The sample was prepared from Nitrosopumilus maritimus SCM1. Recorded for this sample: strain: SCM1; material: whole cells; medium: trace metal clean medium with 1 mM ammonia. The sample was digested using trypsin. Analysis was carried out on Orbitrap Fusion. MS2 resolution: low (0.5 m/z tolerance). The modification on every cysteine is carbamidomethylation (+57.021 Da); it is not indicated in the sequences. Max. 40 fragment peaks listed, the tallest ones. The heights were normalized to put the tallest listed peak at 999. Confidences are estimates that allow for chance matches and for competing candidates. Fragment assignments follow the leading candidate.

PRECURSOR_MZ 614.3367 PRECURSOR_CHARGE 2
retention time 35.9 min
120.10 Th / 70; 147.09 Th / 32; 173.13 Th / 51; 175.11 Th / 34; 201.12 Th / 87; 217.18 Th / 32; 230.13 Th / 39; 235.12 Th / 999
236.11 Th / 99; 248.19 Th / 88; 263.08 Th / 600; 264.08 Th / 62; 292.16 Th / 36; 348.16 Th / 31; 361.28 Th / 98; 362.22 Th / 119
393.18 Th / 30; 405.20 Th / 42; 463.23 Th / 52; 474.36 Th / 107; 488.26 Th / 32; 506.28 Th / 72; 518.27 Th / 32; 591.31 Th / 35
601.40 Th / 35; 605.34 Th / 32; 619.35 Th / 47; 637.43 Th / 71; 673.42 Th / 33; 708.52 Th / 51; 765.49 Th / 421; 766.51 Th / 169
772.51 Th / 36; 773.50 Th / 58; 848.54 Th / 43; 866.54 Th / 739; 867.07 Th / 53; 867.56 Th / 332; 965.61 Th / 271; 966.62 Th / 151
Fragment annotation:
235.12  a(2)+
866.54  y(8)+
263.08  b(2)+
765.49  y(7)+
965.61  y(9)+
766.51  y(7)+ isotope
966.62  y(9)+ isotope
362.22  b(3)+
474.36  y(4)+
361.28  y(3)+
248.19  y(2)+
637.43  y(5)+
120.10  imm F
463.23  b(4)+
708.52  y(6)+
619.35  y(5)-H2O+
848.54  y(8)-H2O+
230.13  y(2)-H2O+
591.31  b(6)+
147.09  y(1)+
605.34  prec-H2O++
Sequence: DFVTGAYLLTK
Confidence: very strong, 99%
Mods: none | Share of listed intensity explained: 78% | Cleavages seen: 9 of 10 | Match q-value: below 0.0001 | Taxon: Nitrosopumilus maritimus | Neutral mass: 1226.659 Da